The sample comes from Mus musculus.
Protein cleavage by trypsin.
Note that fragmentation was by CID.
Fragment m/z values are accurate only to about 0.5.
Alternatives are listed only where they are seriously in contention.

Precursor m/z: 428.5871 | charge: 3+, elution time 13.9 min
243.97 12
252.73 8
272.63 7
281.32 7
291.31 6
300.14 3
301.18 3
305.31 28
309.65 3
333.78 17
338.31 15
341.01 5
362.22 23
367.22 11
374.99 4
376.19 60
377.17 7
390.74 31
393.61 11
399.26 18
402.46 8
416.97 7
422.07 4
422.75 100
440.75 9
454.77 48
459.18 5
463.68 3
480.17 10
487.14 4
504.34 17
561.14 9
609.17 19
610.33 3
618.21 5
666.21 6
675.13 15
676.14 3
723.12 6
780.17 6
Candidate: (tmt)-HLEGGGQK(tmt) (almost certain, 99%)
Modifications: a TMT 6/10/11-plex tag on the N-terminus and a TMT 6/10/11-plex tag on K8
Matched intensity: 84%
Backbone bonds with an ion: 7 of 7
Protein: Golgi-specific brefeldin A-resistance guanine nucleotide exchange factor 1 (Gbf1, Q6DFZ1)
Observed mass: 1282.739 Da
Interpreted peaks:
252.73  y2++
305.31  b3++
309.65  y4++
333.78  b4++
338.31  y5++
362.22  b5++
367.22  b1
376.19  y1
377.17  y1 M+1
390.74  b6++
393.61  y6-H2O++
402.46  y6++
422.75  parent-H2O+++
454.77  b7++
459.18  y7++
480.17  b2
487.14  y2-NH3
504.34  y2
561.14  y3
609.17  b3
610.33  b3 M+1
618.21  y4
666.21  b4
675.13  y5
676.14  y5 M+1
723.12  b5
780.17  b6